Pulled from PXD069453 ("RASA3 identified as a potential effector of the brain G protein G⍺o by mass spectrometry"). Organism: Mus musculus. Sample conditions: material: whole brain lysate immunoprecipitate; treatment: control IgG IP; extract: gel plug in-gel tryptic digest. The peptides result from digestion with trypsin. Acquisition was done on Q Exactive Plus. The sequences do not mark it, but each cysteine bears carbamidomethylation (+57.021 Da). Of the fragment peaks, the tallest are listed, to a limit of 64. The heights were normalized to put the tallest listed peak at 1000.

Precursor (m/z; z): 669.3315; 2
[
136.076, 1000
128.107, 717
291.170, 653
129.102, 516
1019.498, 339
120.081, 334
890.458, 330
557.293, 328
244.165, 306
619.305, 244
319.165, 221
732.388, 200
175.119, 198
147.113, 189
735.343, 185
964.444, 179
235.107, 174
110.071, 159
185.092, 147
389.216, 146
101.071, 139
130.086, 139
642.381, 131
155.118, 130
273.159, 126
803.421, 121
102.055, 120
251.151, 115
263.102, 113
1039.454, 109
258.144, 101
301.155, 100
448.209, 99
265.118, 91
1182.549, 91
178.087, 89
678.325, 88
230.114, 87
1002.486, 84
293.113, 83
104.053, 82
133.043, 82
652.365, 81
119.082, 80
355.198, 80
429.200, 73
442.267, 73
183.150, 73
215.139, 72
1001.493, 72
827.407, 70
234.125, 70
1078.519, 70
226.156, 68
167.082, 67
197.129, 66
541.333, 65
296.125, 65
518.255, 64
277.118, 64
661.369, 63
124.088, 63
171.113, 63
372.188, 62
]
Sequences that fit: {"[Acetyl]-LYESALTENQK": "80%"}
What each peak is:
  136.08 imm. Y
  128.11 a1
  291.17 a2
  129.10 y1-H2O
  1019.50 y9
  890.46 y8
  619.31 y5
  319.17 b2
  732.39 y6
  147.11 y1
  389.22 y3
  101.07 imm. Q
  130.09 y1-NH3
  803.42 y7
  102.06 imm. E
  258.14 y2-NH3
  301.16 b2-H2O
  448.21 b3
  265.12 int YE-CO
  1182.55 y10
  1002.49 y9-NH3
  293.11 int YE
  215.14 int LT
  1001.49 y9-H2O
  197.13 int LT-H2O
  518.26 y4
  372.19 y3-NH3